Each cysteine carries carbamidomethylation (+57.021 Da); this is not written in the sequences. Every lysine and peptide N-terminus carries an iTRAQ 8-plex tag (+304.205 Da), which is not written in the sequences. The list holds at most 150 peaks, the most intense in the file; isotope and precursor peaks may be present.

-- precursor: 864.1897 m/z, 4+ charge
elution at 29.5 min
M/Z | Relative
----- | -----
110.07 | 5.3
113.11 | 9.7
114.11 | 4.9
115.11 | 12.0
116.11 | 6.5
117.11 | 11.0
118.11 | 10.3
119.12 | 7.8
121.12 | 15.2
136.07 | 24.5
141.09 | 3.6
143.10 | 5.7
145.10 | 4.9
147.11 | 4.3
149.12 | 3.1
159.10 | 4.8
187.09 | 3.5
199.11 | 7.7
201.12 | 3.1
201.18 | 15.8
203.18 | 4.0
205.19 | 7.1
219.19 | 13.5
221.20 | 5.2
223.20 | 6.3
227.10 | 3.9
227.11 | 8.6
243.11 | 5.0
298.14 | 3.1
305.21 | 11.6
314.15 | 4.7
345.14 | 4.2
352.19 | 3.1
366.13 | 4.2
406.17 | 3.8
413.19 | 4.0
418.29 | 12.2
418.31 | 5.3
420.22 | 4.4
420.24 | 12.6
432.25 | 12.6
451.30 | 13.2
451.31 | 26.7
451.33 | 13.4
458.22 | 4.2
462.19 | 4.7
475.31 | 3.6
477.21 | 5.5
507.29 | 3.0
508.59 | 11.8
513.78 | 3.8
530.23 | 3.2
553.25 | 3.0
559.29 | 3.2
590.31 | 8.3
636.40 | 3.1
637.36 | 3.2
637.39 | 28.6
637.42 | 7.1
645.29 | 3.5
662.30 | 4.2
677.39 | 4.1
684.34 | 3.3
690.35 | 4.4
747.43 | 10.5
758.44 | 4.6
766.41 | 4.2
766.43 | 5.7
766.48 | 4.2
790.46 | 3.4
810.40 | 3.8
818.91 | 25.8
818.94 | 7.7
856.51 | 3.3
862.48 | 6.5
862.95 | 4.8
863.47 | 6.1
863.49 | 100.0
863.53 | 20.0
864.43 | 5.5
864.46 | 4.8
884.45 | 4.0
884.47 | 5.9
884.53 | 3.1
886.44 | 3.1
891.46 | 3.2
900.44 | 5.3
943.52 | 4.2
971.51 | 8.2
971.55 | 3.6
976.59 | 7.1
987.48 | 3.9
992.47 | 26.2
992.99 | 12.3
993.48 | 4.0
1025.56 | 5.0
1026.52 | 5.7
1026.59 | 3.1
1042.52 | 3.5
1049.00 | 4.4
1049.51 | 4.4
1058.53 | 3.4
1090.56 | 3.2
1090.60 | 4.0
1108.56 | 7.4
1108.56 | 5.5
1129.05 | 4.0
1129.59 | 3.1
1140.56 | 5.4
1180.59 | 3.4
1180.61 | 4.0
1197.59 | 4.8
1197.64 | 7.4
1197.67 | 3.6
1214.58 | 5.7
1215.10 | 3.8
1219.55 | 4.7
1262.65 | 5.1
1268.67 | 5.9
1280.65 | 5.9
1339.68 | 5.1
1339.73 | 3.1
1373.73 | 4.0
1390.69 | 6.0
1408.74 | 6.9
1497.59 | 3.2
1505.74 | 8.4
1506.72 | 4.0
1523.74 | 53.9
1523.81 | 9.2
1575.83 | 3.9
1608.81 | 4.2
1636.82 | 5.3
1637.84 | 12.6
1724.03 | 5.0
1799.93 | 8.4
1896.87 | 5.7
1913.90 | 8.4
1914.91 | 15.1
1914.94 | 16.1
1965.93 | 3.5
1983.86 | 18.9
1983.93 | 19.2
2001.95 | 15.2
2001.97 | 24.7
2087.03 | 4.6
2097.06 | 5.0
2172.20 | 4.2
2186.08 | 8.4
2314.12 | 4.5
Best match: IGGTNHSHATQDLYDSIAAGNYPEWK
Confidence: 99%
Chemical formula: C139[13C]14H229N41[15N]2O48
Error: +2.5 ppm
Backbone bonds with an ion: 23 of 25
Protein match: Catalase (Ahy_A08g037744, A0A445BRP0)
Protein positions: 243-268
Species: Arachis hypogaea
What each peak is: 451.31: y1, 637.39: y2, 766.43: y3, 432.25: y4++, 513.78: y5++, 1197.64: y7, 1268.67: y8, 1339.68: y9, 418.29: b1, 475.31: b2, 747.43: b5, 884.47: b6, 971.51: b7, 1108.56: b8, 590.31: b9++, 1280.65: b10, 1408.74: b11, 1523.74: b12, 508.59: b12+++, 1636.82: b13, 818.91: b13++, 1799.93: b14, 900.44: b14++, 1914.94: b15, 2001.95: b16, 2186.08: b18, 1129.05: b19++, 2314.12: b20, 1214.58: b21++, 1180.61: y7-NH3, 1637.84: y12-NH3, 1090.56: b8-H2O, 1262.65: b10-H2O, 1390.69: b11-H2O, 1505.74: b12-H2O, 1506.72: b12-NH3, 810.40: b13-NH3++, 891.46: b14-H2O++, 1896.87: b15-H2O, 1983.93: b16-H2O, 992.47: b16-H2O++, 2097.06: b17-H2O, 1049.00: b17-H2O++, 943.52: a7, 110.07: Imm-H, 136.07: Imm-Y, 305.21: tag ion, 113.11: tag reporter, 114.11: tag reporter, 115.11: tag reporter, 116.11: tag reporter, 117.11: tag reporter, 118.11: tag reporter, 119.12: tag reporter, 121.12: tag reporter

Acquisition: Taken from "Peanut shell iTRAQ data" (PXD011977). Material from Arachis hypogaea was analysed. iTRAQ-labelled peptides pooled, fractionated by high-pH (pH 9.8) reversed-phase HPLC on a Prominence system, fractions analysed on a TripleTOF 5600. Recorded for this sample: run type: fraction series; material: shell; extract: high-pH reversed-phase peptide fraction; itraq channels: mixed treatment conditions. Protein cleavage by trypsin. Measurements were performed with TripleTOF 5600 as the instrument.